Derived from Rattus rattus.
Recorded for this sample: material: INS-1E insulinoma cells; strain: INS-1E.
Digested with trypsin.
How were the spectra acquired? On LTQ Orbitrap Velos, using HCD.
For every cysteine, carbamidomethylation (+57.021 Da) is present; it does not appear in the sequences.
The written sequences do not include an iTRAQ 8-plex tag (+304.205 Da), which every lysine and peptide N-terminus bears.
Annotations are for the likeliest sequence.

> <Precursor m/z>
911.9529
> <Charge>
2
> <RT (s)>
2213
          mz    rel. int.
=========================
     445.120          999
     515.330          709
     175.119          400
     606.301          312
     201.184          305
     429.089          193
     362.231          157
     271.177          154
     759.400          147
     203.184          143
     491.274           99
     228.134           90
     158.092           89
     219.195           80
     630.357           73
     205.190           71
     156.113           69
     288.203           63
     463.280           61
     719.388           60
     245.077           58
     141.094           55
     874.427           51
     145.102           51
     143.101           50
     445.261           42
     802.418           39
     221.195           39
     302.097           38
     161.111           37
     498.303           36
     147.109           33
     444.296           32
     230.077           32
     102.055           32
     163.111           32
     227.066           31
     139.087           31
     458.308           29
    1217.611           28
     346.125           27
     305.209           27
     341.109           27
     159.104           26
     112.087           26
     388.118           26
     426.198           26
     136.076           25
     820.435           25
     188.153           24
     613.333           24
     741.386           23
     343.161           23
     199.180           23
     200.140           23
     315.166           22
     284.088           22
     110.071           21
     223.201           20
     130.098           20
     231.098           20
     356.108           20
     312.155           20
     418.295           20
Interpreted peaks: 175.119 (y1 +R), 288.203 (y2 +I), 458.308 (y4 +GI), 515.330 (y5 +G), 630.357 (y6 +D), 759.400 (y7 +E), 874.427 (y8 +D), 1217.611 (y11 +LTE), 362.231 (b1 +G), 491.274 (b2 +E), 606.301 (b3 +D), 719.388 (b4 +L), 820.435 (b5 +T), 158.092 (y1-NH3), 271.177 (y2-NH3), 498.303 (y5-NH3), 613.333 (y6-NH3), 741.386 (y7-H2O), 802.418 (b5-H2O), 463.280 (a2), 227.066 (internal-ED-H2O), 228.134 (internal-GGI), 230.077 (internal-DGG), 231.098 (internal-TE), 245.077 (internal-ED), 284.088 (internal-EDG-H2O), 302.097 (internal-EDG), 343.161 (internal-DGGI), 346.125 (internal-TED), 102.055 (imm E), 112.087 (imm R-NH3), 305.209 (cleaved tag)
Top hit: GEDLTEDEDGGIIR (99%)
PTMs: only the fixed ones | Chemical formula: C68[13C]7H123N20[15N]O31 | Calculated monoisotopic mass: 1821.8899 Da | Matched intensity: 54% | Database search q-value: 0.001 | Protein match: Peptidyl-prolyl cis-trans isomerase FKBP4 (Fkbp4, Q9QVC8) | Residues: 139-152